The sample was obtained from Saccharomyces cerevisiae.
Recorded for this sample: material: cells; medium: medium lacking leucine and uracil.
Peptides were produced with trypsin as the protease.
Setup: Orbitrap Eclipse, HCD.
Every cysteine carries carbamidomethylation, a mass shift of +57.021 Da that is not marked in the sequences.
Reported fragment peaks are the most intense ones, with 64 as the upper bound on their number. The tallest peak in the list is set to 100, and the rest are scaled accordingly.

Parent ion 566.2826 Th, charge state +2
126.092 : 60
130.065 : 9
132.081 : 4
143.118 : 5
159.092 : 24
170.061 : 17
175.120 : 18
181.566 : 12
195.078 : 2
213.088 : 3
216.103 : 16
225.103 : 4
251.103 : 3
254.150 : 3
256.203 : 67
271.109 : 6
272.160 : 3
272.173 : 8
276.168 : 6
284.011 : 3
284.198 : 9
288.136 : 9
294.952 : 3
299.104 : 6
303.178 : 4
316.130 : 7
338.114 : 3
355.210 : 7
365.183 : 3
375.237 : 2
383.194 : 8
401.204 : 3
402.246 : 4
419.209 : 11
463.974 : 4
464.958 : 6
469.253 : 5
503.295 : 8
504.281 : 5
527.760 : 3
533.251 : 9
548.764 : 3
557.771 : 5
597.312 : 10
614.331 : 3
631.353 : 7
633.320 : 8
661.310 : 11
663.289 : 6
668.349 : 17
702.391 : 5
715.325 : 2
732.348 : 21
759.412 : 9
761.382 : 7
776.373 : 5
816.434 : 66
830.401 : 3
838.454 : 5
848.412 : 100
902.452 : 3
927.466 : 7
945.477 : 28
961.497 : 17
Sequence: WEGGAQTVQR
Estimated confidence: confident
Could also be: n/a
Mods: none | Monoisotopic mass: 1130.5469 Da | Mass error: +3.3 ppm | Matched intensity: 28% | Protein's organism: Saccharomyces cerevisiae | Neutral mass: 1130.551 Da | Residues the ladder does not order: none
Fragment matches:
mz,ion
159.092,immonium W
175.120,y(1)
288.136,a(2)
303.178,y(2)
316.130,b(2)
402.246,y(3)
503.295,y(4)
557.771,precursor-NH3^2
614.331,y(5)-NH3
631.353,y(5)
702.391,y(6)
759.412,y(7)
816.434,y(8)
927.466,y(9)-H2O
945.477,y(9)